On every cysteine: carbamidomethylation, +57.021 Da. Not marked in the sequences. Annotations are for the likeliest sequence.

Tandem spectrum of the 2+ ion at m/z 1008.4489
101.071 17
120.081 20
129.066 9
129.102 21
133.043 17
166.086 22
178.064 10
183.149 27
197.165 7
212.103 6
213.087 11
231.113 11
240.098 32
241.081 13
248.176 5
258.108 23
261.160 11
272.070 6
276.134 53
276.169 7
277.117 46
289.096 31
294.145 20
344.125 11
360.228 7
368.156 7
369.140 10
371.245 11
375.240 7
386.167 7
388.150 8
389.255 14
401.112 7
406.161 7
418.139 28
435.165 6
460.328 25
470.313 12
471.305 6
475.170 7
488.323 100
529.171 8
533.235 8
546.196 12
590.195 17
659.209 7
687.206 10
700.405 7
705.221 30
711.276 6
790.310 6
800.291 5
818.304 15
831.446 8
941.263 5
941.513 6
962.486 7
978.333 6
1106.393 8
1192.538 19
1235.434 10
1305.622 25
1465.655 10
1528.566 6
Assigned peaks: 101.071 [imm(Q)], 120.081 [imm(F)], 133.043 [imm(C(cam))], 166.086 [y1], 248.176 [a2], 276.134 [y2-H2O], 276.169 [b2], 277.117 [y2-NH3], 294.145 [y2], 344.125 [PDM internal], 360.228 [FLV internal], 368.156 [QEQ-H2O internal], 371.245 [b3-H2O], 386.167 [QEQ internal], 389.255 [b3], 406.161 [y3-NH3], 418.139 [CQE internal], 460.328 [a4], 470.313 [b4-H2O], 475.170 [PDMM internal], 488.323 [b4], 533.235 [y4-H2O], 546.196 [CQEQ internal], 590.195 [PDMMD internal], 700.405 [b6], 705.221 [PDMMDD internal], 711.276 [y5], 831.446 [b7], 962.486 [b8], 1192.538 [b10], 1305.622 [b11], 1465.655 [b12], 1528.566 [y12]
Best match: KFLVPDMMDDICQEQF 99%
PTMs: only the fixed ones
Error: -0.3 ppm
Intensity explained: 63%
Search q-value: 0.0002
Measured neutral mass: 2014.883 Da

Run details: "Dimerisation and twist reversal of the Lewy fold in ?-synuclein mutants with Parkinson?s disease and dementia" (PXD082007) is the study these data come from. Material from Homo sapiens was analysed. The sample: material: brain; extract: sarkosyl-insoluble fraction; method: label-free LC-MS/MS, Q Exactive Plus. Enzyme used for proteolysis: trypsin. Ions fragmented via HCD.